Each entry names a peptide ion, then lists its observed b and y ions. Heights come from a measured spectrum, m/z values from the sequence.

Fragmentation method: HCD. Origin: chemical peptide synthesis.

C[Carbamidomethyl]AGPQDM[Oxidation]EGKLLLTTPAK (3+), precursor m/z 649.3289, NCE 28
857.956 [100] y16++
232.075 [31] b2
829.445 [30] y15++
315.203 [26] y3
289.096 [18] b3
630.382 [15] y6
893.474 [12] y17++
716.889 [11] y13++
517.298 [10] y5
147.113 [8] y1
856.550 [7] y8
416.250 [6] y4
659.376 [6] y12++
780.919 [4] y14++
218.150 [3] y2
602.260 [3] b11++
1041.667 [3] y10
521.337 [1] y10++
658.802 [1] b12++

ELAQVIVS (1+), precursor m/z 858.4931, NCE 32
541.298 [100] b5
442.230 [76] b4
243.134 [37] b2
654.382 [25] b6
314.171 [24] b3
205.118 [4] y2

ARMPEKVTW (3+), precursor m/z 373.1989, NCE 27
205.097 [100] y1
228.146 [19] b2
359.186 [17] b3
585.281 [11] b5
457.250 [7] b8++
406.726 [6] b7++
713.376 [6] b6
306.145 [5] y2
533.308 [5] y4
759.404 [4] y6
357.192 [2] b6++
380.205 [2] y6++
662.351 [2] y5